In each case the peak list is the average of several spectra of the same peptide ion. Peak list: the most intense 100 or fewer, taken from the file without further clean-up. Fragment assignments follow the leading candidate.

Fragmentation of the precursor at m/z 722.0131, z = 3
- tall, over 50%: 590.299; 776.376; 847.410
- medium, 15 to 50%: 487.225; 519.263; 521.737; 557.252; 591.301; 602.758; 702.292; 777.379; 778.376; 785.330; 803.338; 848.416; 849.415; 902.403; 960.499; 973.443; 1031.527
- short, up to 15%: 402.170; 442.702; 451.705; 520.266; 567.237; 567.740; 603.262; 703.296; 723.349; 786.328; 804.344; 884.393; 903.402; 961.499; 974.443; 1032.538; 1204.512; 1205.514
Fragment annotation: 519.263 (y4), 590.299 (y5), 776.376 (y6), 847.410 (y7), 960.499 (y8), 1031.527 (y9), 702.292 (b6), 803.338 (b7), 402.170 (b7 2+), 902.403 (b8), 451.705 (b8 2+), 973.443 (b9), 487.225 (b9 2+), 567.237 (b10 2+), 1204.512 (b11), 602.758 (b11 2+), 785.330 (b7-H2O), 884.393 (b8-H2O), 442.702 (b8-H2O 2+), 520.266 (y4 M+1), 567.740 (b10 2+ M+1), 591.301 (y5 M+1), 603.262 (b11 2+ M+1), 703.296 (b6 M+1), 777.379 (y6 M+1), 778.376 (y6 M+2), 786.328 (b7-H2O M+1), 804.344 (b7 M+1), 848.416 (y7 M+1), 849.415 (y7 M+2), 903.402 (b8 M+1), 961.499 (y8 M+1), 974.443 (b9 M+1), 1032.538 (y9 M+1), 1205.514 (b11 M+1)
Possible sequences:
1. VHC[Carbamidomethyl]SAFTVAC[Carbamidomethyl]ALAWAC[Carbamidomethyl]LAR (confident, 99%)
Intensity explained: 94%
Backbone bonds with an ion: 10 of 18

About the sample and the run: Source organism: Zea mays. Fragmentation: CID.